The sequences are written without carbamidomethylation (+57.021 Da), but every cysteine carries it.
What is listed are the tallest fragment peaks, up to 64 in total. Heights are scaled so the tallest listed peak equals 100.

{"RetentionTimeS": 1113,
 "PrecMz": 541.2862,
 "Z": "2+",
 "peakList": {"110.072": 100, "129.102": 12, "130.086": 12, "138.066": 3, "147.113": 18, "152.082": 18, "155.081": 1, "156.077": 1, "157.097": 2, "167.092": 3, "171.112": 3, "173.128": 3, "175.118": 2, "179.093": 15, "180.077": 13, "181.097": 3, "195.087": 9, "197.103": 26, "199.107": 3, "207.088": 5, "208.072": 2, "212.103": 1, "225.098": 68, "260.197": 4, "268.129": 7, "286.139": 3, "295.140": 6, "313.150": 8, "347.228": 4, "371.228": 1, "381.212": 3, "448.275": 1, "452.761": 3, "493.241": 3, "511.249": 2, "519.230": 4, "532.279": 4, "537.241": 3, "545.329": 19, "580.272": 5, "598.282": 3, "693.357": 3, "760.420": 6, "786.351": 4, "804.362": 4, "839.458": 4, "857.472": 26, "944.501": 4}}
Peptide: HSPGGTPTSIK
Confidence in the match: confident, 99%
Modifications: none | Elemental formula: C46H76N14O16 | Monoisotopic mass: 1080.5564 Da | Mass error: +1.4 ppm | Backbone bonds with an ion: 8 of 10 | Protein: Kallikrein B1 (KLKB1, A0A5F5PM23) | Residues: 530-540 | Species: Equus caballus | Measured neutral mass: 1080.558 Da | Stretches of unproven order: G4-T6
Fragment annotation: Imm-H 110.072; y(1)-H2O 129.102; y(1)-NH3 130.086; y(1) 147.113; int. PG 155.081; int. TP-CO 171.112; int. TP-H2O 181.097; a(2) 197.103; int. TP 199.107; b(2)-H2O 207.088; int. PGG 212.103; b(2) 225.098; y(2) 260.197; int. PTS-H2O 268.129; int. PTS 286.139; int. PGGT 313.150; y(3) 347.228; y(4) 448.275; int. PGGTPT 511.249; b(6)-H2O 519.230; parent-H2O++ 532.279; b(6) 537.241; y(5) 545.329; y(8) 760.420; b(9)-H2O 804.362; y(9)-H2O 839.458; y(9) 857.472; y(10) 944.501

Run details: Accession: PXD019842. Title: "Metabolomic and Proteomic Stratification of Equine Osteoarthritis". The sample was taken from Equus caballus. Digestion of the proteins employed trypsin. Data acquired on Q Exactive.